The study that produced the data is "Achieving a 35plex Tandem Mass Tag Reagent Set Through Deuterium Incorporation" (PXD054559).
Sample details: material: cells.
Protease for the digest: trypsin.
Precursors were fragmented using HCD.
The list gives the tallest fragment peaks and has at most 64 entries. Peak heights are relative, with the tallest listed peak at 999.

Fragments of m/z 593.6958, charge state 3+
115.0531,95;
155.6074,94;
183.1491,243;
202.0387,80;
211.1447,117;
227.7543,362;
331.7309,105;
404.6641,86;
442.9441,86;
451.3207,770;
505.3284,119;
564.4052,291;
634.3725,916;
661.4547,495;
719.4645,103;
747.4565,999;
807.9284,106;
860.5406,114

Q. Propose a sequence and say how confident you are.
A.
1. (tmtpro)-TVELIEEPIK(tmtpro) - 0.99

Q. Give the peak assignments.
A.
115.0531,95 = none;
155.6074,94 = none;
183.1491,243 = int(PI-CO);
202.0387,80 = none;
211.1447,117 = int(PI);
227.7543,362 = none;
331.7309,105 = none;
404.6641,86 = none;
442.9441,86 = none;
451.3207,770 = y1;
505.3284,119 = b2;
564.4052,291 = y2;
634.3725,916 = b3;
661.4547,495 = y3;
719.4645,103 = a4;
747.4565,999 = b4;
807.9284,106 = none;
860.5406,114 = b5

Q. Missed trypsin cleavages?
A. No.

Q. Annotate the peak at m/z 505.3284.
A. m/z 505.3284 is b2: the first 2 residues (TV), charge 1+.

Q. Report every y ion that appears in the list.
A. y1, y2 and y3.

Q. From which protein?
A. Beta-mannosidase (MANBA, O00462), residues 325 to 334.